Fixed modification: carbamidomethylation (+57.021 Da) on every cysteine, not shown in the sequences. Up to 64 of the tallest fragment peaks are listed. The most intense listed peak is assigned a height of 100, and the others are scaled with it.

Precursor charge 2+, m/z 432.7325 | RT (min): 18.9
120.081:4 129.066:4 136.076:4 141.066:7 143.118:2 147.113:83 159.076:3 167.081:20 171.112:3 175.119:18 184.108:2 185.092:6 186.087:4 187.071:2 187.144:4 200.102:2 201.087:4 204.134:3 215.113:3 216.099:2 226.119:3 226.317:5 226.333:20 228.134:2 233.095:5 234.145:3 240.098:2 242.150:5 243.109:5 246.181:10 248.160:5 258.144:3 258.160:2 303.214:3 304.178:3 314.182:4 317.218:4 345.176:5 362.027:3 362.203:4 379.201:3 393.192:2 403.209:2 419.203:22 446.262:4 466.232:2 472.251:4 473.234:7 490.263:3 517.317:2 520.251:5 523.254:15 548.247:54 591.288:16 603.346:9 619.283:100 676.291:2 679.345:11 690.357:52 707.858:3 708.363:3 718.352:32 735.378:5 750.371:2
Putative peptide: RFDEAVK
Reliability: 0.99
Monoisotopic mass: 863.4501 Da | Precursor error: +0.4 ppm | Intensity explained: 63% | Cleavages seen: 6 of 6 | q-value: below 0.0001 | Protein match: ATP-dependent 6-phosphofructokinase, platelet type (Pfkp, P47860) | Protein's organism: Rattus norvegicus | Precursor neutral mass: 863.450 Da
Peak annotations:
120.081 4 imm. F
129.066 4 n/a
136.076 4 n/a
141.066 7 n/a
143.118 2 int(AV-CO)
147.113 83 y1
159.076 3 n/a
167.081 20 n/a
171.112 3 int(AV)
175.119 18 n/a
184.108 2 n/a
185.092 6 n/a
186.087 4 n/a
187.071 2 n/a
187.144 4 n/a
200.102 2 n/a
201.087 4 int(EA)
204.134 3 n/a
215.113 3 n/a
216.099 2 n/a
226.119 3 n/a
226.317 5 n/a
226.333 20 n/a
228.134 2 n/a
233.095 5 n/a
234.145 3 n/a
240.098 2 n/a
242.150 5 n/a
243.109 5 n/a
246.181 10 y2
248.160 5 n/a
258.144 3 n/a
258.160 2 n/a
303.214 3 n/a
304.178 3 b2
314.182 4 n/a
317.218 4 y3
345.176 5 n/a
362.027 3 n/a
362.203 4 n/a
379.201 3 n/a
393.192 2 n/a
403.209 2 n/a
419.203 22 b3
446.262 4 y4
466.232 2 n/a
472.251 4 n/a
473.234 7 n/a
490.263 3 n/a
517.317 2 n/a
520.251 5 a4
523.254 15 n/a
548.247 54 b4
591.288 16 a5
603.346 9 n/a
619.283 100 b5
676.291 2 n/a
679.345 11 n/a
690.357 52 a6
707.858 3 n/a
708.363 3 y6
718.352 32 b6
735.378 5 n/a
750.371 2 n/a

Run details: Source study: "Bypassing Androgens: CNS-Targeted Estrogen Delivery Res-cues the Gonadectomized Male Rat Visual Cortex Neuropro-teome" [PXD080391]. The sample was prepared from Rattus norvegicus. Sample conditions: strain: Brown Norway; material: visual cortex; treatment: orchiectomy. Protease: trypsin. Instrument = Orbitrap Exploris 480.